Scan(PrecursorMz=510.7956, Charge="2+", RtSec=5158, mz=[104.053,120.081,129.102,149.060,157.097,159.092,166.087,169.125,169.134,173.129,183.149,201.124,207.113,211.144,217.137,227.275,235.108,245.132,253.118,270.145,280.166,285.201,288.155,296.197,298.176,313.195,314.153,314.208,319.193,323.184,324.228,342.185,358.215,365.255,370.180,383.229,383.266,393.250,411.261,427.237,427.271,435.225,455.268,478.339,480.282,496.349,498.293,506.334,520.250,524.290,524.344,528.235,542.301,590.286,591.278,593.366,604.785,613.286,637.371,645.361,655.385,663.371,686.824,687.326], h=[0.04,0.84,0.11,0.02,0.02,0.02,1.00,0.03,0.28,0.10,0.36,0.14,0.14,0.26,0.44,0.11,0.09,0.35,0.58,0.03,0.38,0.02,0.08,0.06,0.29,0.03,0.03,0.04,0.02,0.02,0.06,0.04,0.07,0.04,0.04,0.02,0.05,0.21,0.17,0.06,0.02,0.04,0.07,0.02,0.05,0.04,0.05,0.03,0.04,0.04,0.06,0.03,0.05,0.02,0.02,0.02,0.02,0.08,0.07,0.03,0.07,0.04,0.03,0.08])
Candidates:
* LMLPISLSF: 99%
Modifications: none | Elemental formula: C49H81N9O12S | Mass error: +4.0 ppm | Backbone bonds with an ion: 6 of 8 | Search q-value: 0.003 | Cleavage: one end was not made by the enzyme | Order taken from the database: L1-M2, I5-S6
Ions assigned: {"104.053": "imm M", "120.081": "imm F", "166.087": "y1", "173.129": "IS-CO internal", "183.149": "LP-CO internal", "201.124": "IS internal", "211.144": "LP internal", "217.137": "a2", "235.108": "y2-H2O", "245.132": "b2", "253.118": "y2", "270.145": "SLS-H2O internal", "280.166": "PIS-H2O internal", "288.155": "SLS internal", "296.197": "ISL-H2O internal", "298.176": "PIS internal", "314.208": "ISL internal", "324.228": "LPI internal", "342.185": "MLP internal", "358.215": "b3", "411.261": "LPIS internal", "427.271": "a4", "435.225": "y4-H2O", "455.268": "b4", "498.293": "PISLS internal", "637.371": "b6-H2O", "645.361": "y6-H2O", "655.385": "b6", "663.371": "y6"}

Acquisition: Proteolysis: trypsin. MS/MS fragmentation: HCD.